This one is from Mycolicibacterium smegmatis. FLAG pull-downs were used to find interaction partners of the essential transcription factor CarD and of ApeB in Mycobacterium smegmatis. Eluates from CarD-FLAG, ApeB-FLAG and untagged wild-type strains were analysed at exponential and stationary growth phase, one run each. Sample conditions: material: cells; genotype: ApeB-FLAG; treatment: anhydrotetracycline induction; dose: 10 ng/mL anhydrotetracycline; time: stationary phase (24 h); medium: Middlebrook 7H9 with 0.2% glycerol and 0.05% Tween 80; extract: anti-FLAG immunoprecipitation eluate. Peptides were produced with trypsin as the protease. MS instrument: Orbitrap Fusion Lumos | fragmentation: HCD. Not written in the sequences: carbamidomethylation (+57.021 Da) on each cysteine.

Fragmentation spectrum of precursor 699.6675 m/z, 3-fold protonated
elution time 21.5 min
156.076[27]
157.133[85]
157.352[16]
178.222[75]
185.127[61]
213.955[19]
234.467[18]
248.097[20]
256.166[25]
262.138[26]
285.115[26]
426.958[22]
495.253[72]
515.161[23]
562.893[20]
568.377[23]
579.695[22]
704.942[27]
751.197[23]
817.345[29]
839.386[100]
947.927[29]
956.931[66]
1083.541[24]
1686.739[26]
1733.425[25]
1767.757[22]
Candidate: ALASSGERDGQSVGDATPIEH (0.90)
Molecular formula: C85H137N27O35
Calculated monoisotopic mass: 2095.9770 Da
Precursor error: +1.7 ppm
Share of listed intensity explained: 52%
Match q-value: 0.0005
Source protein: Membrane protein (MSMEG_3144, A0QX21)
Residues: 180-200
Species: Mycolicibacterium smegmatis
Residues whose order the peaks leave open: A1-L2, S4-V13, G14-T17, P18-I19
Ions assigned: y1 156.076 | a2 157.133 | b2 185.127 | b3 256.166 | y2 285.115 | y4 495.253 | y8 839.386 | y19-H2O++ 947.927 | y19++ 956.931